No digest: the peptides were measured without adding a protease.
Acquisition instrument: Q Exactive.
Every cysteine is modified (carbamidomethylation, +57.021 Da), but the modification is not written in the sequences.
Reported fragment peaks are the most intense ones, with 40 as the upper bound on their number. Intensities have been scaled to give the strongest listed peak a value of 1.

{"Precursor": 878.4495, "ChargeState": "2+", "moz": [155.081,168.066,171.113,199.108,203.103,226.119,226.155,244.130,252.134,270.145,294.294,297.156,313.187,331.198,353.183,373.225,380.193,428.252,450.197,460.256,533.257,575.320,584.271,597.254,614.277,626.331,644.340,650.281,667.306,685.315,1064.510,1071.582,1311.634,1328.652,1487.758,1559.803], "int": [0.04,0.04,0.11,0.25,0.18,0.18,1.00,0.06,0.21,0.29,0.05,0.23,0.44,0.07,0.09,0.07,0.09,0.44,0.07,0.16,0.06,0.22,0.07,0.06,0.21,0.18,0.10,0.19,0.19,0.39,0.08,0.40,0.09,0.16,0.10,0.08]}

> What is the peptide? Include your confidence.
#1 TPATNEAPQATVFPKSP - near certain, 99%

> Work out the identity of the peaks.
171.113 a2, 199.108 b2, 203.103 y2, 226.119 PQ internal, 226.155 PK internal, 252.134 b3-H2O, 270.145 b3, 297.156 APQ internal, 313.187 y3-H2O, 331.198 y3, 353.183 b4-H2O, 373.225 FPK internal, 428.252 y4, 460.256 FPKS internal, 575.320 y5, 584.271 PATNEA internal, 597.254 b6-NH3, 614.277 b6, 644.340 PQATVF internal, 667.306 b7-H2O, 685.315 b7, 1064.510 b11-H2O, 1071.582 y10, 1311.634 b13-NH3, 1328.652 b13

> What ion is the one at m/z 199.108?
For m/z 199.108, the assignment is b2: the first 2 residues (TP), charge 1+.

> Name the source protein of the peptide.
H-2 class II histocompatibility antigen, A-B alpha chain (H2-Aa, P14434, Mus musculus), residues 107 to 123.